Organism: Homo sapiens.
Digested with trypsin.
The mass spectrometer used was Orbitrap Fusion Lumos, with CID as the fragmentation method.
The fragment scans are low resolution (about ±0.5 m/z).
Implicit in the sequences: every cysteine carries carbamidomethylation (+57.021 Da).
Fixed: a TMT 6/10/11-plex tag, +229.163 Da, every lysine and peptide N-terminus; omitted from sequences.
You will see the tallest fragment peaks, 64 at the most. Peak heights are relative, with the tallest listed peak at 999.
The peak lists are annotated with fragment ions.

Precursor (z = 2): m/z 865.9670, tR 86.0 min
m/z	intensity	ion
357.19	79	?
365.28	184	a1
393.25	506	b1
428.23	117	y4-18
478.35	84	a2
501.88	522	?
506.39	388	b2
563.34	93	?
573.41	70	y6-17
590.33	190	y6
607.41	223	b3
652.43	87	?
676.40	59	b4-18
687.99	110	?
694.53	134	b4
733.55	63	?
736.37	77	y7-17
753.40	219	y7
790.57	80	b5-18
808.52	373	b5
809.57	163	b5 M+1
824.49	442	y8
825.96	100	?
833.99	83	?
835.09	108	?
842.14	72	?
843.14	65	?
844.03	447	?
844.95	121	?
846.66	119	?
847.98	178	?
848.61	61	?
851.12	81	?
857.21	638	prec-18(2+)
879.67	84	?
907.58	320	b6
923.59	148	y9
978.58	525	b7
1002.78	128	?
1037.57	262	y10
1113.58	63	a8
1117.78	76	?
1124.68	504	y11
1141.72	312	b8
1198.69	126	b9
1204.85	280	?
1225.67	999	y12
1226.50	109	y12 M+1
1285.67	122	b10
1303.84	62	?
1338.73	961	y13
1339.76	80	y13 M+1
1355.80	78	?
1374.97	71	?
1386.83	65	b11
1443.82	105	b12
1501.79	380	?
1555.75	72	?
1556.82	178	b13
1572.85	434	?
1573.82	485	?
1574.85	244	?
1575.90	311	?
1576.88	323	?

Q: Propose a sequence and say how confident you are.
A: {"YLTSNVAYGSTGIR": "confident"}

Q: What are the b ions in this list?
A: b1, b2, b3, b4, b5, b6, b7, b8, b9, b10, b11, b12 and b13.

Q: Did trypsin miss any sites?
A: No.

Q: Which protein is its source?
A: Pantothenate kinase 2, mitochondrial (PANK2, Q9BZ23), residues 251 to 264 (other genes whose proteins hold it: 1).